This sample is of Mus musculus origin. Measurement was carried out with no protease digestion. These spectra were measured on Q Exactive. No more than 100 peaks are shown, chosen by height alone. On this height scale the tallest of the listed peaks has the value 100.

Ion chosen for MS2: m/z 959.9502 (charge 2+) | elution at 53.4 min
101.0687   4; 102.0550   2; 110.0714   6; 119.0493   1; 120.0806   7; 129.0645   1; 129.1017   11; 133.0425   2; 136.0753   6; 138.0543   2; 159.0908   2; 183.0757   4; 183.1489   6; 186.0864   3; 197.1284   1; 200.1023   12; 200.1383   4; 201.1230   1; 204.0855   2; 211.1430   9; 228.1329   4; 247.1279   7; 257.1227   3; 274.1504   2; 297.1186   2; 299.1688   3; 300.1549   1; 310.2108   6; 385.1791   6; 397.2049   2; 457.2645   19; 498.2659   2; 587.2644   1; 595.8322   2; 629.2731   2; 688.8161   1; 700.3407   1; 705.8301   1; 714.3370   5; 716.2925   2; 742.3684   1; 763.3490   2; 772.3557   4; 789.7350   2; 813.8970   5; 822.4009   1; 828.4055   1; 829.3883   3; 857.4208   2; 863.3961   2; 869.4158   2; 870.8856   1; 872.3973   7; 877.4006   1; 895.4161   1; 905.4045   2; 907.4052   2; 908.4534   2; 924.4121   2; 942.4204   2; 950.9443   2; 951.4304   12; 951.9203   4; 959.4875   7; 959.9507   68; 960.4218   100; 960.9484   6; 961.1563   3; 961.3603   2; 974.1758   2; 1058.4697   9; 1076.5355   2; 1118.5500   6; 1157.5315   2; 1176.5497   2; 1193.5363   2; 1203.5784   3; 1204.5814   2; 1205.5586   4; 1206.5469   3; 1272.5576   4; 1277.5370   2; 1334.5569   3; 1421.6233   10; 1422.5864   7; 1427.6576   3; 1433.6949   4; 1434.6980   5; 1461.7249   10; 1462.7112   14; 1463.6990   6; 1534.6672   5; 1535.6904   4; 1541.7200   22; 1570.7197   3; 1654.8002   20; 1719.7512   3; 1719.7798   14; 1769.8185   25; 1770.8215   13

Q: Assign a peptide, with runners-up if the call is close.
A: AQGQLSEFWRSHNLDM
Confidence: very strong
Lower-ranked matches: none in contention

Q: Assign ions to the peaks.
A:
101.0687,imm(Q)
102.0550,imm(E)
110.0714,imm(H)
120.0806,imm(F)
159.0908,imm(W)
183.0757,b(2)-NH3
186.0864,int QG
200.1023,b(2)
200.1383,int NL-CO
201.1230,int LS
228.1329,int NL
257.1227,b(3)
299.1688,int GQL
385.1791,b(4)
498.2659,b(5)
629.2731,y(5)
705.8301,b(12)-NH3^2
714.3370,b(7)
716.2925,y(6)
872.3973,y(7)
924.4121,y(15)^2
950.9443,parent-H2O^2
951.4304,parent-NH3^2
1058.4697,y(8)
1203.5784,b(10)
1204.5814,b(10) 13C
1205.5586,y(9)
1421.6233,y(11)
1427.6576,b(12)
1541.7200,b(13)
1654.8002,b(14)
1719.7798,y(14)
1769.8185,b(15)
1770.8215,b(15) 13C

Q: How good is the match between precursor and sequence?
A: Theory gives m/z 959.9469; the error is then +3.5 ppm.

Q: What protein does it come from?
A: Cathepsin E (Ctse, P70269), residues 39 to 54.